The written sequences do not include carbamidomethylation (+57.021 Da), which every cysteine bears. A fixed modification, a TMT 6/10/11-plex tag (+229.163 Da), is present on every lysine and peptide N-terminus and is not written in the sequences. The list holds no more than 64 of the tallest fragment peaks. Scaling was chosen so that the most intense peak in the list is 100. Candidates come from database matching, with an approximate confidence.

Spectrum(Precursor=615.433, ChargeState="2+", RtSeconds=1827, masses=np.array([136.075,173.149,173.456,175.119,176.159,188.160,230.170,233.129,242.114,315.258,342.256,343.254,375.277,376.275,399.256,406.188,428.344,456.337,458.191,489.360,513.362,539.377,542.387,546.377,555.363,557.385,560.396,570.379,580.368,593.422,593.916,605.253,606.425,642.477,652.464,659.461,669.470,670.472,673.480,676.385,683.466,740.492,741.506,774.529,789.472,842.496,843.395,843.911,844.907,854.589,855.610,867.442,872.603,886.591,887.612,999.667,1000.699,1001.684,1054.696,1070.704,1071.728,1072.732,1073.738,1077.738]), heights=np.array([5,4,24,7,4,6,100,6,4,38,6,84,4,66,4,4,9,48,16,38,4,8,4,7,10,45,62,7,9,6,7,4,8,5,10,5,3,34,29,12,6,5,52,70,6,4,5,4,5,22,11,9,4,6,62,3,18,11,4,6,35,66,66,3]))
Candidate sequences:
1. LITIAIK, 50%
2. ILTIALK, 50%
The I/L forms fit the peaks equally well.
Precursor neutral mass: 1228.851 Da
Assigned peaks, taking the likeliest candidate:
230.170	intact tag
343.254	b1
774.529	y5
376.275	y1
560.396	y3
887.612	y6
741.506	b5
456.337	b2
557.385	b3
315.258	a1
489.360	y2
670.472	b4
673.480	y4
854.589	b6
652.464	b4-H2O
428.344	a2
539.377	b3-H2O
606.425	precursor-H2O^2
642.477	a4
542.387	y3-H2O

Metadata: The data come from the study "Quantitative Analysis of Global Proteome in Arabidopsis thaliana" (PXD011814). Sample source (organism): Arabidopsis thaliana. Recorded for this sample: material: seedling. Peptides were generated by digestion with trypsin. Mass spectrometer: Q Exactive. Fragmentation method: HCD.